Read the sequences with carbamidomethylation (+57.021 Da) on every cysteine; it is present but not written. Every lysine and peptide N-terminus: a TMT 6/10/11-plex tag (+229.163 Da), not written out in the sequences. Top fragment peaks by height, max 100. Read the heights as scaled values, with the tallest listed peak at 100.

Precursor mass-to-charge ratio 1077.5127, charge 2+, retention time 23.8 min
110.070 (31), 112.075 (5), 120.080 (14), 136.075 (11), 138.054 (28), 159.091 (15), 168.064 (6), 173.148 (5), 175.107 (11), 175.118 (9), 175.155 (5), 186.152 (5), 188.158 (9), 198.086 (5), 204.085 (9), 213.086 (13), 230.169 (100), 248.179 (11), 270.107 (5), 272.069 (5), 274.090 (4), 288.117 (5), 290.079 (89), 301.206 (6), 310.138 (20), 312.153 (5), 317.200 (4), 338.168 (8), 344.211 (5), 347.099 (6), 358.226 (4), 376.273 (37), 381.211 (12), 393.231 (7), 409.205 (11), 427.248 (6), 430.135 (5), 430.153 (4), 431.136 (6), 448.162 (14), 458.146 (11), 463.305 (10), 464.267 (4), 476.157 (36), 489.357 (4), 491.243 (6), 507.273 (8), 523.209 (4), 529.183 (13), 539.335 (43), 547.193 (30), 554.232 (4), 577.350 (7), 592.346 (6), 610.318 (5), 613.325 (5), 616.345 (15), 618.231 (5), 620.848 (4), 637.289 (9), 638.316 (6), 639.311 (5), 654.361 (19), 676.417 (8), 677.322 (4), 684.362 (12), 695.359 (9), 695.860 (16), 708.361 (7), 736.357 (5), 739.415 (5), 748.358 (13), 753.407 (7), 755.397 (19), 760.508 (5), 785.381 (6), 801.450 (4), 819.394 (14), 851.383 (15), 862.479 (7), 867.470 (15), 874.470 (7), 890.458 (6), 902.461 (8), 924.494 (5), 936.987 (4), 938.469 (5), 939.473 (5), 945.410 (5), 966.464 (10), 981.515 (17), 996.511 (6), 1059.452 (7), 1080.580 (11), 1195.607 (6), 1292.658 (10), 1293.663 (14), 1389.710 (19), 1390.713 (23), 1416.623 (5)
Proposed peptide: YGGMFCNVEGAFESK - 0.90
Molecular formula: C90[13C]8H146N20[15N]2O28S2
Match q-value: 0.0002
Measured neutral mass: 2153.011 Da
Order taken from the database: G10-A11
Peak identities:
230.169  cleaved tag
376.273  y1
867.470  y6
120.080  immonium F
136.075  immonium Y
463.305  y2
507.273  b3
1059.452  b7
393.231  b1
592.346  y3
638.316  b4
996.511  y7
785.381  b5
739.415  y4
610.318  a4
945.410  b6

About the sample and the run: Enzymatic digestion was performed using trypsin. Tandem mass spectra were obtained by HCD.